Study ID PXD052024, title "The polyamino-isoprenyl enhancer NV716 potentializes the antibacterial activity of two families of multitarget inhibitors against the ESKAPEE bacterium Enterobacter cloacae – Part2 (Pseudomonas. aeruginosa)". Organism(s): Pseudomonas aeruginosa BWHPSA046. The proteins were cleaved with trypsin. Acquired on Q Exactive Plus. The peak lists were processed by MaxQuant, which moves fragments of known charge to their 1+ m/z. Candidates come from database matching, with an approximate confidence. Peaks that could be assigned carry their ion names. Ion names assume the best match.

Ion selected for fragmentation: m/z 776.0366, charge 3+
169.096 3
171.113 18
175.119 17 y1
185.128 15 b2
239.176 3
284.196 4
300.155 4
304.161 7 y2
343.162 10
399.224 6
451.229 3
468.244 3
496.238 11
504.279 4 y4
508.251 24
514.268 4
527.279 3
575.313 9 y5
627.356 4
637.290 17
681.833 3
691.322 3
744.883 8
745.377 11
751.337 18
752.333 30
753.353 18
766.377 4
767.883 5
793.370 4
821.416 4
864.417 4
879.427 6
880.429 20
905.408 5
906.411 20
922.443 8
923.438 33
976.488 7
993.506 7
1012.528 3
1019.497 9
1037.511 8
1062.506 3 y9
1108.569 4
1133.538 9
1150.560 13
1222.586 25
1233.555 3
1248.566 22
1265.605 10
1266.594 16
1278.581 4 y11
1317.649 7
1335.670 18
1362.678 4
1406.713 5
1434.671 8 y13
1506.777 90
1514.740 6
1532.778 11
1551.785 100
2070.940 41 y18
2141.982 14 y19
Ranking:
1. ALAPC[Carbamidomethyl]ELHGVSEDD[Carbamidomethyl]SIASIER	less likely
2. ALAPC[Carbamidomethyl]ELHGVSED[Carbamidomethyl]DSIASIER	less likely
Neutral mass: 2325.088 Da